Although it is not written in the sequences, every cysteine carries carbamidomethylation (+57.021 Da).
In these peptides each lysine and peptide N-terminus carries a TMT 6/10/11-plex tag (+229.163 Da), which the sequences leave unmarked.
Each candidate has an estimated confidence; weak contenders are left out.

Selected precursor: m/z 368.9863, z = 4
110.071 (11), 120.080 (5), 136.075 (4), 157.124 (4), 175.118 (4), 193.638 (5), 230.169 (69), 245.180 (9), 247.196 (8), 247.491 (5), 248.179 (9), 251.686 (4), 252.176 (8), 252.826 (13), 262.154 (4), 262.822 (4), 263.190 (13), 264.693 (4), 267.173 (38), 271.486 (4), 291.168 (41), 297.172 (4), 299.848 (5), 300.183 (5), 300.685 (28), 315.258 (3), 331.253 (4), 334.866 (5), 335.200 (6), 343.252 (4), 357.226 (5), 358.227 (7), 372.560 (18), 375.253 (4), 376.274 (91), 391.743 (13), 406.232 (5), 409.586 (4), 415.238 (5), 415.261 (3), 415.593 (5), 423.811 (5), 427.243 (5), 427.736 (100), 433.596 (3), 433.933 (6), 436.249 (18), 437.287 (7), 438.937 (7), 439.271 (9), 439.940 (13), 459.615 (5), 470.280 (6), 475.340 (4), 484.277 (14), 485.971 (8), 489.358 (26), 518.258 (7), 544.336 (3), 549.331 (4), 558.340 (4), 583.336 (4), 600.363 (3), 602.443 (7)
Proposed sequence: RVDRDILK [secure, 99%]
Modifications: only the fixed ones | Formula: C59[13C]8H119N17[15N]2O17 | Precursor mass error: -5.4 ppm | Backbone bonds with an ion: 6 of 7 | Source protein: Lamina-associated polypeptide 2, isoforms beta/delta/epsilon/gamma (Tmpo, Q61029) | Species: Mus musculus | Precursor neutral mass: 1471.916 Da | Residues whose order the peaks leave open: V2-D3
Interpreted peaks:
b5-NH3^2+: 427.736
y1: 376.274
tag ion: 230.169
b5^3+: 291.168
b3^2+: 300.685
y2: 489.358
b5^2+: 436.249
b6-NH3^2+: 484.277
b4^3+: 252.826
y2^2+: 245.180
y3: 602.443
y5^2+: 437.287
b1^2+: 193.638
b5-H2O^2+: 427.243
b3-NH3: 583.336
b7^2+: 549.331
y7^2+: 544.336
b3: 600.363

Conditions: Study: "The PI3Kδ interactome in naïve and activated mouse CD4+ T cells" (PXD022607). Material from Mus musculus was analysed. The sample: material: CD4+ T cell blasts; extract: streptavidin affinity purification; mixed: p110δ-AviTag vs control pull-down, unstimulated vs TCR-stimulated. Proteins were digested with trypsin. Fragmentation was carried out by HCD, with Q Exactive Plus as the instrument.